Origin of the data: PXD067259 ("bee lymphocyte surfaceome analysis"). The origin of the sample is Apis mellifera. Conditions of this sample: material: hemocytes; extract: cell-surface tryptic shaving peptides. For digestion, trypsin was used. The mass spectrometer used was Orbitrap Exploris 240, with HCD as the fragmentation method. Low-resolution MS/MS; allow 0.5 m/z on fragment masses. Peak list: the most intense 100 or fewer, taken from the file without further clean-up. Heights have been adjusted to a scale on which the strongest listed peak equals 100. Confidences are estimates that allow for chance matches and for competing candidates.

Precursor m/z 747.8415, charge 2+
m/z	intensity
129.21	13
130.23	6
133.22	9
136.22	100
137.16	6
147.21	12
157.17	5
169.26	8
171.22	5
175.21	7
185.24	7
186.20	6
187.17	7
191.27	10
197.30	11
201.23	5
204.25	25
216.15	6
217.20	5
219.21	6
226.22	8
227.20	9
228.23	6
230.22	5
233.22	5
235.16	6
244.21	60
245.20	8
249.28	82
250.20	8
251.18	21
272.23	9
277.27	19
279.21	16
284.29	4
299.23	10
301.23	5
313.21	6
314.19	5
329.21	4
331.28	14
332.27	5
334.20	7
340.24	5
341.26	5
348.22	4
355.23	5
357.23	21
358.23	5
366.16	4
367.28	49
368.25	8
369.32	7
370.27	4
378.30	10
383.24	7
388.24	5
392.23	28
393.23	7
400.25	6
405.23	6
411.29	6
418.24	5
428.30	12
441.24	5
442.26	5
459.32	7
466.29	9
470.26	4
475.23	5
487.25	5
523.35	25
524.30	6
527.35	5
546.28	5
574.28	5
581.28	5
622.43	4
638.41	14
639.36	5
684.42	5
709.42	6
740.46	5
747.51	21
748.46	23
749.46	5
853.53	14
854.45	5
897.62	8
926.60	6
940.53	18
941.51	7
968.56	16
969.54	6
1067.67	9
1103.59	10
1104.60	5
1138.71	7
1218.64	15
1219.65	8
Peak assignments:
| m/z | ion |
|---|---|
| 147.21 | y1 |
| 204.25 | y2 |
| 367.28 | y3 |
| 466.29 | y4 |
| 523.35 | y5 |
| 638.41 | y6 |
| 853.53 | y8 |
| 940.53 | y9 |
| 1103.59 | y10 |
| 1218.64 | y11 |
| 277.27 | b2 |
| 392.23 | b3 |
| 129.21 | y1-H2O |
| 187.17 | y2-NH3 |
| 249.28 | a2 |
| 527.35 | a4 |
| 136.22 | imm. Y |
| 368.25 | y3 M+1 |
| 393.23 | b3 M+1 |
| 524.30 | y5 M+1 |
| 639.36 | y6 M+1 |
| 854.45 | y8 M+1 |
| 941.51 | y9 M+1 |
| 1104.60 | y10 M+1 |
| 1219.65 | y11 M+1 |
Suggested sequence: LYDYSSQDGVYGK - 0.99
Modified residues: none
Share of listed intensity explained: 45%
Bonds covered: 10 of 12
Source protein: Glycine-rich protein DOT1 isoform X1 (551146, A0A7M7GVN9)
Protein positions: 359-371
Organism: Apis mellifera
Measured neutral mass: 1493.668 Da
Order not shown by the fragments: L1-Y2, S6-Q7